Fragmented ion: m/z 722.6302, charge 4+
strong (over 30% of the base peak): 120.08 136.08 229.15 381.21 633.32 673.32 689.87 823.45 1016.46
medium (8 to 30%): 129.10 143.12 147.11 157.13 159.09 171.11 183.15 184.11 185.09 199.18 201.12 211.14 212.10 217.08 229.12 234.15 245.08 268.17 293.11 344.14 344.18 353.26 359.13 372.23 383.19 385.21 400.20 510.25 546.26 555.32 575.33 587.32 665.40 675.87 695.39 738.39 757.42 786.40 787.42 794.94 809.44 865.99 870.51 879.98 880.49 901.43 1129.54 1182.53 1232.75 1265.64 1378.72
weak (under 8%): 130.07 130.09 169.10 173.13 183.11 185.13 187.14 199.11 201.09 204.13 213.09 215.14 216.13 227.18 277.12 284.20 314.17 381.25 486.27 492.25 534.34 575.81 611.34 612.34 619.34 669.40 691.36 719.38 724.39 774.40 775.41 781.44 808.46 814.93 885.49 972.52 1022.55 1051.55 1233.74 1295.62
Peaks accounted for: immonium F = 120.08 | y1-H2O = 129.10 | y1-NH3 = 130.09 | immonium Y = 136.08 | int(LG-CO) = 143.12 | y1 = 147.11 | int(LG) = 171.11 | int(LP-CO) = 183.15 | int(LL-CO) = 199.18 | int(DL-CO) = 201.12 | int(LP) = 211.14 | int(PGG) = 212.10 | y2-H2O = 216.13 | int(LL) = 227.18 | int(DL) = 229.12 | y2 = 234.15 | int(PLG) = 268.17 | int(EF) = 277.12 | int(LGL) = 284.20 | int(YE) = 293.11 | int(LDD) = 344.14 | y3 = 381.21 | int(LPLG) = 381.25 | b8-NH3^2 = 385.21 | y4-H2O = 492.25 | y4 = 510.25 | b5 = 575.33 | b11^2 = 575.81 | b12^2 = 633.32 | y5 = 673.32 | b13^2 = 689.87 | b14^2 = 738.39 | y6 = 786.40 | b15^2 = 794.94 | b16-NH3^2 = 814.93 | b16^2 = 823.45 | b17^2 = 879.98 | b17^2 iso1 = 880.49 | b9 = 885.49 | y7 = 901.43 | y8 = 1016.46 | b10 = 1022.55 | b20^2 = 1051.55 | y9 = 1129.54 | b12 = 1265.64 | b13 = 1378.72
Matches:
* AAYIRPGGVHQDLPLGLLDDIYEFSK (firm)
Precursor mass error: +0.0 ppm; Matched intensity: 62%; Organism: Mus musculus

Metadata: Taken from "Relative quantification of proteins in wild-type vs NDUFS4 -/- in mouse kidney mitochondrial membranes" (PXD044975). The sample is from Mus musculus. The sample: material: kidney mitochondrial membranes; genotype: wild type; health: healthy; time: age 4-5 weeks. Proteolytic enzyme: trypsin. The spectra come from Q Exactive HF, and fragmentation was by HCD.